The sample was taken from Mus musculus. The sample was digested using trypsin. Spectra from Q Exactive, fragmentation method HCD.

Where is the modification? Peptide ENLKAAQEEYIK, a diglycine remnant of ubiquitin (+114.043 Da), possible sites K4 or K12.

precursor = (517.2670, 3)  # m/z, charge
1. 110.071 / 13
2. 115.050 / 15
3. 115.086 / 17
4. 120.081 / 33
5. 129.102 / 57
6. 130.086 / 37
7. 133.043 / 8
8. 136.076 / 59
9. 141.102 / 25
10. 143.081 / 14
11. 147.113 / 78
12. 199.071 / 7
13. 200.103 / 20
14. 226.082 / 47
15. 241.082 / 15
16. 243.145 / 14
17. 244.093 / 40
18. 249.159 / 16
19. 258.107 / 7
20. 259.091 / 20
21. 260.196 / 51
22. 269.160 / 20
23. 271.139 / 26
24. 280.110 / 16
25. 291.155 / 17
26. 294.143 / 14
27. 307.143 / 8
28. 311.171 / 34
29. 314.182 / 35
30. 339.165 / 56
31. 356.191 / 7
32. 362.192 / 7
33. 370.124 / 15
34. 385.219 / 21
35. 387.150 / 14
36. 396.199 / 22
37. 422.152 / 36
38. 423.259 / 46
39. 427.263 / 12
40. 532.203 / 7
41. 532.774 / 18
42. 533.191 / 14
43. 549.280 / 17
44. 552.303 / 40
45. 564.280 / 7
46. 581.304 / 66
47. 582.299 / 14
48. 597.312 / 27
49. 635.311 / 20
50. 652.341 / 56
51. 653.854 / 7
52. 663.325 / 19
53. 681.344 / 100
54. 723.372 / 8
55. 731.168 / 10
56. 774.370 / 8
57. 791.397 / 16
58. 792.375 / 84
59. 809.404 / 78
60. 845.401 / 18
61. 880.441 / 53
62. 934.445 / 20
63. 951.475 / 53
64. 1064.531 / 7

The peptide is ENLK[+114.0429]AAQEEYIK, with the modification on K4. There is a fit between y1 at 147.113, y5 at 681.344 and y6 at 809.404 and K4, and none between y1 at 147.113, y5 at 681.344 and y6 at 809.404 and K12.

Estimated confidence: 99%
Marked peaks:
- 147.113: y1
- 260.196: y2
- 423.259: y3
- 552.303: y4
- 681.344: y5
- 809.404: y6
- 880.441: y7
- 951.475: y8
- 597.312: y9(2+)
- 653.854: y10(2+)
- 244.093: b2
- 129.102: y1-H2O
- 130.086: y1-NH3
- 791.397: y6-H2O
- 792.375: y6-NH3
- 396.199: y6-H2O(2+)
- 934.445: y8-NH3
- 226.082: b2-H2O
- 339.165: b3-H2O
- 581.304: b4-H2O
- 291.155: b4-H2O(2+)
- 652.341: b5-H2O
- 723.372: b6-H2O
- 362.192: b6-H2O(2+)
- 115.086: int AA-CO
- 143.081: int AA
- 200.103: int AQ
- 241.082: int EE-H2O
- 258.107: int QE
- 259.091: int EE
- 271.139: int AAQ
- 314.182: int K[+114.0429]A
- 385.219: int K[+114.0429]AA
- 387.150: int QEE
- 136.076: Y immonium